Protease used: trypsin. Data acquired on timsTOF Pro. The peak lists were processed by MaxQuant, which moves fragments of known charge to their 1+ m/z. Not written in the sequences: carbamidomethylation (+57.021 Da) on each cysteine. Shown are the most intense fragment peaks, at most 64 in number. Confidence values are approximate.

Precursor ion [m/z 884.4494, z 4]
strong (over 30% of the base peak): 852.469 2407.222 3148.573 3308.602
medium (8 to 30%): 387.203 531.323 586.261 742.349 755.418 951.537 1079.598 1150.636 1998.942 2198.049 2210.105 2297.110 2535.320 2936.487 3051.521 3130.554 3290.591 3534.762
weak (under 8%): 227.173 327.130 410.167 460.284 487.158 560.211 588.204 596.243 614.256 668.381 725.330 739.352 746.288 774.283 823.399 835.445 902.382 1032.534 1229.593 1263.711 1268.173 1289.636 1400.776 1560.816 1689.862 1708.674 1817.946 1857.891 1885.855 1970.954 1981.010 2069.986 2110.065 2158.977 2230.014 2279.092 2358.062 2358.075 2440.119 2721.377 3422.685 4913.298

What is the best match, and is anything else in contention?
#1 LLCPDNTWKPVTEYKECHLAQVPSHAVVSR: 0.99

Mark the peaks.
227.173 [b2], 327.130 [int. PDN], 387.203 [b3], 460.284 [y4], 487.158 [int. CPDN], 531.323 [y5], 614.256 [int. PDNTW], 668.381 [y6], 742.349 [int. PDNTWK], 755.418 [y7], 835.445 [y8-17], 852.469 [y8], 951.537 [y9], 1079.598 [y10], 1150.636 [y11], 1263.711 [y12], 1268.173 [y22^2+], 1400.776 [y13], 1560.816 [y14], 1689.862 [y15], 1817.946 [y16], 1981.010 [y17], 2110.065 [y18], 2407.222 [y21], 2535.320 [y22], 2721.377 [y23], 2936.487 [y25], 3051.521 [y26], 3130.554 [y27-18], 3148.573 [y27], 3290.591 [y28-18], 3308.602 [y28], 3534.762 [parent]

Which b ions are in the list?
b2 and b3.

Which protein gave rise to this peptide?
Lactotransferrin (Ltf, P08071), residues 247 to 276.